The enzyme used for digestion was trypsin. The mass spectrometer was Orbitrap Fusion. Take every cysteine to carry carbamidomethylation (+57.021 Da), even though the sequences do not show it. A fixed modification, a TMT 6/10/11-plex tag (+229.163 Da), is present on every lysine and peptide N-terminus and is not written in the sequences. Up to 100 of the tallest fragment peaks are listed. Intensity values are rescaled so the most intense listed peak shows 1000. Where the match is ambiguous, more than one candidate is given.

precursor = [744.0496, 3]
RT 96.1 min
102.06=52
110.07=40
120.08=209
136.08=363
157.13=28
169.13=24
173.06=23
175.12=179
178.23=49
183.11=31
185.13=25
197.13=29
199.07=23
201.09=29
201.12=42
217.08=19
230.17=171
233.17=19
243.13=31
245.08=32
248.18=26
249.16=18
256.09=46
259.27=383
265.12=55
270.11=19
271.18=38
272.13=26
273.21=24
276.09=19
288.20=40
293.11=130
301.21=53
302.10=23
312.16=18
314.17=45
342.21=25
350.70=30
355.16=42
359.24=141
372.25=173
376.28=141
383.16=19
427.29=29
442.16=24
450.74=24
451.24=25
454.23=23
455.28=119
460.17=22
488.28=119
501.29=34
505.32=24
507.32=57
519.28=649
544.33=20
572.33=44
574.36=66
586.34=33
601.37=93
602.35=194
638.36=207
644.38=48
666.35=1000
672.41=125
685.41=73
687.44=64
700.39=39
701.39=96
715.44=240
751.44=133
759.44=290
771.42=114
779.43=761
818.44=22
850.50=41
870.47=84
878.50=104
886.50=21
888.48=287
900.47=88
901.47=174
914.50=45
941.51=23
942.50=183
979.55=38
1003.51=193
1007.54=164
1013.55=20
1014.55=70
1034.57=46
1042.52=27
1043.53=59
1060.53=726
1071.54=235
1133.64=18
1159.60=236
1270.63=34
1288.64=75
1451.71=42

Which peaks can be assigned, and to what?
102.06 = imm. E, 120.08 = imm. F, 136.08 = imm. Y, 157.13 = internal AI-CO, 173.06 = internal GD, 175.12 = y1+, 185.13 = internal AI, 199.07 = internal ES-H2O, 201.09 = internal EA, 217.08 = internal ES, 230.17 = cleaved tag, 243.13 = internal IE, 245.08 = internal DE, 265.12 = internal YE-CO, 271.18 = y2-NH3+, 272.13 = internal VGD, 273.21 = a1+, 288.20 = y2+, 293.11 = internal YE, 301.21 = b1+, 302.10 = internal GDE, 314.17 = internal AIE, 342.21 = y3-NH3+, 359.24 = y3+, 372.25 = b2+, 455.28 = b3-CH4SO+, 488.28 = y4+, 519.28 = b3+, 601.37 = y5+, 602.35 = b4-CH4SO+, 638.36 = a4+, 666.35 = b4+, 672.41 = y6+, 715.44 = b5-CH4SO+, 751.44 = a5+, 759.44 = y7+, 779.43 = b5+, 870.47 = y8-H2O+, 878.50 = b6-CH4SO+, 888.48 = y8+, 914.50 = a6+, 942.50 = b6+, 1003.51 = y9+, 1007.54 = b7-CH4SO+, 1042.52 = y10-H2O+, 1060.53 = y10+, 1071.54 = b7+, 1159.60 = y11+, 1270.63 = y12-H2O+, 1288.64 = y12+, 1451.71 = y13+

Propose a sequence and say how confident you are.
1. AAM[+15.9949]FLYEVGDESAIEALR	99%

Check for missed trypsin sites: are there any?
Zero.